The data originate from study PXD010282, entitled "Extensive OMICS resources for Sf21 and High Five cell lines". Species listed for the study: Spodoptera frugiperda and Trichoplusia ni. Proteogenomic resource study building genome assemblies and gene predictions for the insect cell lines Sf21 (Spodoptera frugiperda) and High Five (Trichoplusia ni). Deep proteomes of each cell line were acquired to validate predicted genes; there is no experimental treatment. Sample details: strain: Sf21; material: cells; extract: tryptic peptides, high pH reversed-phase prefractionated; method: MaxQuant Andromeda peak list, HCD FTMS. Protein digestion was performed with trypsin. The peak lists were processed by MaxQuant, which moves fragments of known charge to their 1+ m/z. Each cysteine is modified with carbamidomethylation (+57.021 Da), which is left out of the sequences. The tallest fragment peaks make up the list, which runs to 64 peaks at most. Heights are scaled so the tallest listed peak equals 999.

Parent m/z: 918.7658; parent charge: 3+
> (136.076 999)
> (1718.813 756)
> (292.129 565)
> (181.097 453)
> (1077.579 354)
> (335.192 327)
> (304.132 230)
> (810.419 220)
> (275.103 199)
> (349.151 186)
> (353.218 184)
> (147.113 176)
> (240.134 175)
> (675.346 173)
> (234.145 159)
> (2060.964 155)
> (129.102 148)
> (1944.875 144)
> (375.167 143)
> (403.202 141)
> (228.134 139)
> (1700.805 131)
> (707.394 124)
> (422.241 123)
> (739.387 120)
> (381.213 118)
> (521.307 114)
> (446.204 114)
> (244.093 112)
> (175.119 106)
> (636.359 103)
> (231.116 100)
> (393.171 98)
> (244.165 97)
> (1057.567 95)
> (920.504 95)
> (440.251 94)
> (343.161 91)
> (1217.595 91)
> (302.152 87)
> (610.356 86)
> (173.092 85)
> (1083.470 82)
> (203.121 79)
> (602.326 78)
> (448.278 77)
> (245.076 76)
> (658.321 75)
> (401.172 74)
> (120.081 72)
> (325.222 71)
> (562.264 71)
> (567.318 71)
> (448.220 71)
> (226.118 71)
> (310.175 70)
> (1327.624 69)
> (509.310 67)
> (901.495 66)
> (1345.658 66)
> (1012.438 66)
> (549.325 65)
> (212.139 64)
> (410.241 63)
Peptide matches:
  YQTAMVVQDPFEQCHNVASTITSK (near certain)
Modifications: only the fixed ones; Calculated monoisotopic mass: 2753.2789 Da; Intensity explained: 61%; Bonds covered: 15 of 23; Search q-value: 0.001; Precursor neutral mass: 2753.276 Da
Assignments: imm. F at 120.081, y1-H2O at 129.102, imm. Y at 136.076, y1 at 147.113, internal TA at 173.092, internal MV-CO at 203.121, internal VQ at 228.134, internal MV at 231.116, y2 at 234.145, internal QD at 244.093, b2-NH3 at 275.103, b2 at 292.129, internal AMV at 302.152, internal TAM at 304.132, y3 at 335.192, internal VQD at 343.161, b3-H2O at 375.167, b3 at 393.171, internal TAMV at 403.202, b4-H2O at 446.204, y4 at 448.278, y5 at 549.325, y6 at 636.359, y7 at 707.394, y9 at 920.504, y10 at 1057.567, y11 at 1217.595, y12 at 1345.658, y15-H2O at 1700.805, y15 at 1718.813, y17-NH3 at 1944.875, y18 at 2060.964